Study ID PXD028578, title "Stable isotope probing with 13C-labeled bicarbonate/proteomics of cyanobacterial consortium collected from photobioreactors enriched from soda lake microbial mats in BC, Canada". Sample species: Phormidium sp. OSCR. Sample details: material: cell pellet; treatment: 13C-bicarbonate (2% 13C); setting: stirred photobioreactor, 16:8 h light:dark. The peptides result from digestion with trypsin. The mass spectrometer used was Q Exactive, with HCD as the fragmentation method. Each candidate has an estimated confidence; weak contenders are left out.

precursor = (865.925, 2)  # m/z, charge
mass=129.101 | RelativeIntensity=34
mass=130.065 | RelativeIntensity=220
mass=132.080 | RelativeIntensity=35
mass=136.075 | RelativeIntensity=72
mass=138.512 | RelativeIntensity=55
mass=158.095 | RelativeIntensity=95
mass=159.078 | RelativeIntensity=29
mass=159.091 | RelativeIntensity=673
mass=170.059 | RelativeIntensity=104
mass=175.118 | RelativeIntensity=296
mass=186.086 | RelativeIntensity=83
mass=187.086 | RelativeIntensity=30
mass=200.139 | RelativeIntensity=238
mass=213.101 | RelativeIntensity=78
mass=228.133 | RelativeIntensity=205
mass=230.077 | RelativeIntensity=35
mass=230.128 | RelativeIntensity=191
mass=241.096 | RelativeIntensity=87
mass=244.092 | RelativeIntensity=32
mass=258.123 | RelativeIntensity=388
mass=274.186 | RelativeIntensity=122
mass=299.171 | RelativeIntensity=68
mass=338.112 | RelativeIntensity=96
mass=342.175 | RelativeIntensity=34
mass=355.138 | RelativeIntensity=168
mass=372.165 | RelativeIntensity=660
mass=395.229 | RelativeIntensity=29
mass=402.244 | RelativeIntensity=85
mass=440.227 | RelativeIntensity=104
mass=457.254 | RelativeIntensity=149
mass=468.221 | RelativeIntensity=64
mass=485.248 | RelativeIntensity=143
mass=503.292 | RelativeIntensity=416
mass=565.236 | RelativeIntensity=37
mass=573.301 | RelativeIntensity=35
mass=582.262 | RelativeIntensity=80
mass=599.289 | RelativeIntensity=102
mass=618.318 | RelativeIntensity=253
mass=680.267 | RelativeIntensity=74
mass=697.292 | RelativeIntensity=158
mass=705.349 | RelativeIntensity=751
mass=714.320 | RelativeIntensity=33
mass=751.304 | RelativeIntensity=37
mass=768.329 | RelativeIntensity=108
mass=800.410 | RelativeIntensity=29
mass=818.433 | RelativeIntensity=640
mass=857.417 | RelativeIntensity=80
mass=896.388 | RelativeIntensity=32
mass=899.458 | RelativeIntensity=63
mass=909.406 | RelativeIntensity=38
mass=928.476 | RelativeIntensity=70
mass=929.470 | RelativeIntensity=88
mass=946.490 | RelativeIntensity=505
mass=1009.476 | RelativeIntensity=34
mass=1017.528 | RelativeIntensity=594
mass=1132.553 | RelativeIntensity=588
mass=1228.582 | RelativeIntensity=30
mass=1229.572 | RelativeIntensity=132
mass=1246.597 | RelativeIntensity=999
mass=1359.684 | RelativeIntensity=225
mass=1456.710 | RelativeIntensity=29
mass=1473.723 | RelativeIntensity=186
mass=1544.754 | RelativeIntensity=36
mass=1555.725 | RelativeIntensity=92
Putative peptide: WANLNDAEITEAQ[Deamidated]VR
Estimated confidence: toss-up, 55%
Not ruled out: something else, toss-up, 45%
Precursor neutral mass: 1729.835 Da
Explained peaks:
m/z 158.095: y1-NH3+
m/z 159.091: imm. W
m/z 175.118: y1+
m/z 186.086: internal-AN
m/z 200.139: internal-NL-CO
m/z 228.133: internal-NL
m/z 230.077: internal-ND
m/z 230.128: a2+
m/z 258.123: b2+
m/z 274.186: y2+
m/z 299.171: internal-ANL
m/z 342.175: internal-NLN
m/z 355.138: b3-NH3+
m/z 372.165: b3+
m/z 457.254: a4+
m/z 468.221: b4-NH3+
m/z 485.248: b4+
m/z 582.262: b5-NH3+
m/z 599.289: b5+
m/z 697.292: b6-NH3+
m/z 714.320: b6+
m/z 768.329: b7-NH3+
m/z 800.410: y7-NH3+
m/z 857.417: p-NH3++
m/z 896.388: b8-H2O+
m/z 928.476: y8-H2O+
m/z 929.470: y8-NH3+
m/z 946.490: y8+
m/z 1009.476: b9-H2O+
m/z 1017.528: y9+
m/z 1132.553: y10+
m/z 1228.582: y11-H2O+
m/z 1229.572: y11-NH3+
m/z 1246.597: y11+
m/z 1359.684: y12+
m/z 1456.710: y13-NH3+
m/z 1473.723: y13+
m/z 1544.754: y14+